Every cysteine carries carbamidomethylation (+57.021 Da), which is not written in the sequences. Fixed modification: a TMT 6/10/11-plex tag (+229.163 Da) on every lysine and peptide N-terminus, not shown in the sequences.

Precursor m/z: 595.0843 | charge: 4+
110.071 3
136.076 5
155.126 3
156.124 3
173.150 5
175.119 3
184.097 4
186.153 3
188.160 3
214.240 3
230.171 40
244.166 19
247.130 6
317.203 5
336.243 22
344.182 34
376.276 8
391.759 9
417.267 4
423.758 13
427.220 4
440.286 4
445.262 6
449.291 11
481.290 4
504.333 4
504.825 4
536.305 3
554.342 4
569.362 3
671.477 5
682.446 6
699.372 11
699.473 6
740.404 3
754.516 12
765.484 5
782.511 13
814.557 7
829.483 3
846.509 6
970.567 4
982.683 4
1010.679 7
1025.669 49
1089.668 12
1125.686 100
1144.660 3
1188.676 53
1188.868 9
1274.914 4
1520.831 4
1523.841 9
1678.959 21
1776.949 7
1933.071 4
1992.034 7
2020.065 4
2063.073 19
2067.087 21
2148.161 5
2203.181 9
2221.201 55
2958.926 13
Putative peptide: SQPKKFCDYCK
P(correct): 90%
Other candidates: none close
Modified residues: only the fixed ones | Molecular formula: C95[13C]16H177N21[15N]4O27S2 | Theoretical neutral mass: 2376.3105 Da | Precursor error: -1.0 ppm | Intensity explained: 15% | Bond coverage: 5 of 10 | Species: Homo sapiens | Precursor neutral mass: 2376.308 Da
Assignments: 136.076 (Imm-Y) | 230.171 (whole tag) | 317.203 (b1) | 376.276 (y1) | 417.267 (a2) | 445.262 (b2) | 536.305 (y2) | 699.372 (y3) | 1678.959 (b8) | 1933.071 (y9)

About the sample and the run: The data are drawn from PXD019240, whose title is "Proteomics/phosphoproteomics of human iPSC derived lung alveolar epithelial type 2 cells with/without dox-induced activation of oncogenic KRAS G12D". Sample organism: Homo sapiens. Sample details: strain: iPSC line with NKX2-1 GFP and SFTPC tdTomato reporters; material: iPSC-derived alveolar epithelial type 2 cells; genotype: doxycycline-inducible KRAS G12D in AAVS1; extract: whole proteome; tmt mix: doxycycline vs vehicle. The proteins were cleaved with trypsin. Mass spectrometer used: Q Exactive HF-X. Fragments with a clear isotope pattern were recalculated as singly charged ions.